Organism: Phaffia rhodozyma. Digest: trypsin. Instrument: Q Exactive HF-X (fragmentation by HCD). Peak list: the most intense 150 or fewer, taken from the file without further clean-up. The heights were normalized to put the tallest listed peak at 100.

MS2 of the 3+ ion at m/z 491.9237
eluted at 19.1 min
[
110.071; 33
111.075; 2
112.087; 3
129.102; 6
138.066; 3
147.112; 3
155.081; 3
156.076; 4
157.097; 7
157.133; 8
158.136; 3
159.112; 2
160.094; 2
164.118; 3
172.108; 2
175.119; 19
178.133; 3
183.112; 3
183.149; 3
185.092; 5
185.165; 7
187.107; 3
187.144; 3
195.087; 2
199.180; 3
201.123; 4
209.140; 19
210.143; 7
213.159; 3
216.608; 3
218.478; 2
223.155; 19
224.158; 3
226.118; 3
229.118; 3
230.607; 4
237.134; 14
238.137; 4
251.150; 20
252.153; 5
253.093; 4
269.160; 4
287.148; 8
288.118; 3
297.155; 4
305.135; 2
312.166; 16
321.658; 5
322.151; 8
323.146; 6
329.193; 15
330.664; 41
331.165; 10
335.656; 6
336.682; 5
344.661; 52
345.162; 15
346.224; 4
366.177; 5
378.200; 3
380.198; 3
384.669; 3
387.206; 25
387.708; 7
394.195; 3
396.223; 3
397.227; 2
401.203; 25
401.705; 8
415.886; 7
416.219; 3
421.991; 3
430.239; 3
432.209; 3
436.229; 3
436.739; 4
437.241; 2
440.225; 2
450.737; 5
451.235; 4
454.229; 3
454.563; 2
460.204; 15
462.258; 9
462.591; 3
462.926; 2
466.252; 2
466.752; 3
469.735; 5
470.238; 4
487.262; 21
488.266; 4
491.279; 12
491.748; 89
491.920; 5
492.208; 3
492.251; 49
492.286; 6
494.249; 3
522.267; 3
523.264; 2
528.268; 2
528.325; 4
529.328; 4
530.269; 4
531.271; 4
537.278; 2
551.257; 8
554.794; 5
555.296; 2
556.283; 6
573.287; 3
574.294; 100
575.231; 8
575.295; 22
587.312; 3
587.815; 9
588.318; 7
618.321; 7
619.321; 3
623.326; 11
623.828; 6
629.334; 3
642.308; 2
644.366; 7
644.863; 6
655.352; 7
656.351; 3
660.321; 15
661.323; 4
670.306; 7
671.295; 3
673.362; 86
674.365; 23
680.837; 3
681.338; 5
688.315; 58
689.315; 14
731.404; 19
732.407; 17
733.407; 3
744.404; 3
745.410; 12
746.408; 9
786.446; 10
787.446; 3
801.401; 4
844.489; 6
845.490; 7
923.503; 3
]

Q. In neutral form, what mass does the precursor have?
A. The m/z less the proton mass (1.00728), all multiplied by 3, is 1472.749 Da.

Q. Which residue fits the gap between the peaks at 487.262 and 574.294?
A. The gap comes to 87.032. The residue that fits is serine (S), residue mass 87.032.

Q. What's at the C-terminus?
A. Arginine, symbol R.

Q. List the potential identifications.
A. {"LDHGQHIVSGTPGR": 0.99}

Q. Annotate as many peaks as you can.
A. 110.071 (immonium H) | 111.075 (immonium H 13C) | 112.087 (immonium R-NH3) | 155.081 (PG internal) | 159.112 (VS-CO internal) | 175.119 (y1) | 185.165 (IV-CO internal) | 187.107 (VS internal) | 195.087 (HG internal) | 201.123 (a2) | 213.159 (IV internal) | 223.155 (HI-CO internal) | 224.158 (HI-CO internal 13C) | 229.118 (b2) | 251.150 (HI internal) | 252.153 (HI internal 13C) | 253.093 (DH internal) | 312.166 (y3-NH3) | 323.146 (HGQ internal) | 329.193 (y3) | 335.656 (b6-H2O²⁺) | 344.661 (b6²⁺) | 345.162 (b6²⁺ 13C) | 366.177 (b3) | 401.203 (b7²⁺) | 401.705 (b7²⁺ 13C) | 415.886 (y12³⁺) | 416.219 (y12³⁺ 13C) | 430.239 (y4) | 436.229 (GQHI internal) | 450.737 (b8²⁺) | 451.235 (b8²⁺ 13C) | 454.229 (y13³⁺) | 454.563 (y13³⁺ 13C) | 460.204 (HGQH internal) | 462.258 (y9²⁺) | 487.262 (y5) | 488.266 (y5 13C) | 491.920 (prec³⁺) | 494.249 (b9²⁺) | 523.264 (a5) | 551.257 (b5) | 554.794 (y11²⁺) | 555.296 (y11²⁺ 13C) | 556.283 (y6-H2O) | 573.287 (b11²⁺) | 574.294 (y6) | 575.295 (y6 13C) | 623.326 (y12²⁺) | 623.828 (y12²⁺ 13C) | 655.352 (y7-H2O) | 656.351 (y7-H2O 13C) | 660.321 (a6) | 661.323 (a6 13C) | 670.306 (b6-H2O) | 671.295 (b6-NH3) | 673.362 (y7) | 674.365 (y7 13C) | 680.837 (y13²⁺) | 681.338 (y13²⁺ 13C) | 688.315 (b6) | 689.315 (b6 13C) | 786.446 (y8) | 787.446 (y8 13C) | 801.401 (b7) | 923.503 (y9)